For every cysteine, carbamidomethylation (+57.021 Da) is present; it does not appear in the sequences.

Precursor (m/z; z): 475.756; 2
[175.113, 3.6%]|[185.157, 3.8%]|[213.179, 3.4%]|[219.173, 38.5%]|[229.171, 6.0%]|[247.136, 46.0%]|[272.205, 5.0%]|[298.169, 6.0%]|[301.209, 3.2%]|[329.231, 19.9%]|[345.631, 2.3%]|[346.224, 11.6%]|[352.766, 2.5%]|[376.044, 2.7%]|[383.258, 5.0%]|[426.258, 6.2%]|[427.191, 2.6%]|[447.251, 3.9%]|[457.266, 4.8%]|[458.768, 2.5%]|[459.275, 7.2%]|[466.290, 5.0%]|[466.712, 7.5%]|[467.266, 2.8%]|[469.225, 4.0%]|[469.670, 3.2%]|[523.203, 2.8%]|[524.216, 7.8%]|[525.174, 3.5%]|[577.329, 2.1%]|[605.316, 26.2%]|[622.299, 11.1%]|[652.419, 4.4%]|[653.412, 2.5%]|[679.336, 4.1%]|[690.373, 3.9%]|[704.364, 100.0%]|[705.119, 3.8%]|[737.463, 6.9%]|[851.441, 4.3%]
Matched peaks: 175.113: y1, 247.136: b2, 346.224: b3, 605.316: y5, 622.299: b5, 679.336: b6, 704.364: y6, 851.441: y7
Match: VFVEFGPR
Certainty: near certain
Mods: none
Molecular formula: C46H67N11O11
Theoretical neutral mass: 949.5022 Da
Intensity explained: 53%
Cleavages seen: 6 of 7
Precursor neutral mass: 949.497 Da
Order not fixed by the main ion series: E4-F5

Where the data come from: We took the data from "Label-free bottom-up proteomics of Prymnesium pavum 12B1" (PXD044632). The origin of the sample is Prymnesium parvum. Experimental condition: strain: 12B1; material: lyophilized cell pellet; extract: tryptic peptides (urea/SDS lysate). Peptides were produced with trypsin as the protease. Acquisition: CID on Orbitrap Fusion.